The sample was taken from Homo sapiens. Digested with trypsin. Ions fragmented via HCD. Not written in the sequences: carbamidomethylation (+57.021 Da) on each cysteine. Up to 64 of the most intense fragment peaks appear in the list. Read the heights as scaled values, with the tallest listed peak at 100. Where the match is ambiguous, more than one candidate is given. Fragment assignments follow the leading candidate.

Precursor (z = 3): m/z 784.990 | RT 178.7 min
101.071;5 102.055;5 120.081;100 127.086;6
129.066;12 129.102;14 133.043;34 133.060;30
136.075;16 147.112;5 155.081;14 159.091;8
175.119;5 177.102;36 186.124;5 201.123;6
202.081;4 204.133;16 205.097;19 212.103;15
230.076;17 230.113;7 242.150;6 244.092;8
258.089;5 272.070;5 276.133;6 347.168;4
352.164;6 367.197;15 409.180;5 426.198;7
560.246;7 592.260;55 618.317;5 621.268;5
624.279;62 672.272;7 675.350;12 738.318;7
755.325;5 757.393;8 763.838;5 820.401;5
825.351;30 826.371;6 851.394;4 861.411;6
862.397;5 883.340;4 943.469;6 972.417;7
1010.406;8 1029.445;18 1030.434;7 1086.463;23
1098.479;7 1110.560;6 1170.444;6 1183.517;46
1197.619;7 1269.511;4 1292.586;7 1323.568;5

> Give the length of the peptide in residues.
A total of 21 residues.

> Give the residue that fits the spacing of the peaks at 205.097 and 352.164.
Taking the difference yields 147.067, in agreement with phenylalanine (F), residue mass 147.068.

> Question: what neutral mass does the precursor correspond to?
Applying (m/z − 1.00728) × 3 yields 2351.948 Da.

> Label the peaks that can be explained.
ion	m/z
y1 +K	147.112
y2 +G	204.133
y3 +Y	367.197
y5 +PC	624.279
y6 +N	738.318
y7 +S	825.351
y8 +F	972.417
y9 +G	1029.445
y10 +G	1086.463
y11 +P	1183.517
y11^2	592.260
y12^2 +C	672.272
b2 +GF	205.097
b3 +F	352.164
b4 +G	409.180
b6 +PD	621.268
b9 +CTQ	1010.406
b10 +C	1170.444
y1-H2O	129.102
y2-H2O	186.124
a2	177.102
GP-CO internal	127.086
GP internal	155.081
SN internal	202.081
NP internal	212.103
TQ internal	230.113
CP internal	258.089
PGGFSN internal	560.246
Imm-Q	101.071
Imm-F	120.081
Imm-C(cam)	133.043
Imm-Y	136.075

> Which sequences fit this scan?
GFFGPDCTQCPGGFSNPCYGK (confident)

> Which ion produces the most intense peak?
m/z 120.081, ion Imm-F, the immonium ion of phenylalanine.